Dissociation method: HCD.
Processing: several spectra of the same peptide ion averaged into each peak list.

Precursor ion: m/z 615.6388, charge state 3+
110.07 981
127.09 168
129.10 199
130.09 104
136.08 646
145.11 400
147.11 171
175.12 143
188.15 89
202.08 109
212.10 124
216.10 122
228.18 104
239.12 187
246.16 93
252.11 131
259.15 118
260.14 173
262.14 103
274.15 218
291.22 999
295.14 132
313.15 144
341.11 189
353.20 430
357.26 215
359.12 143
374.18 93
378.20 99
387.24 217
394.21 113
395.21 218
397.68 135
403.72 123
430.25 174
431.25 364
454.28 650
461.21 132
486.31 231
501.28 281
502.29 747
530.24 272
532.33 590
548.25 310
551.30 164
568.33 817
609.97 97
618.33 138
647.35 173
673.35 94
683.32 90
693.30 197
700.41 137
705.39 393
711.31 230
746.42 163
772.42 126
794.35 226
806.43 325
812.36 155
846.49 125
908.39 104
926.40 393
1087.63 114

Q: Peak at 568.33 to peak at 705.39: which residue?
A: The difference is 137.06, which corresponds to histidine (H), residue mass 137.06.

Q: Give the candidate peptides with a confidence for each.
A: (+144.10)-DNSSYTNITHNYK(+144.10)
ID confidence: almost certain

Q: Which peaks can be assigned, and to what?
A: 291.22 (y1); 454.28 (y2); 568.33 (y3); 705.39 (y4); 353.20 (y4(2+)); 806.43 (y5); 403.72 (y5(2+)); 260.14 (b1); 374.18 (b2); 461.21 (b3); 548.25 (b4); 711.31 (b5); 812.36 (b6); 926.40 (b7); 551.30 (y3-17); 530.24 (b4-18); 693.30 (b5-18); 794.35 (b6-18); 908.39 (b7-18); 683.32 (a5); 609.97 (precursor-17(3+)); 202.08 (int NS); 216.10 (int TN); 239.12 (int TH); 252.11 (int HN); 110.07 (Imm-H); 136.08 (Imm-Y); 145.11 (whole tag)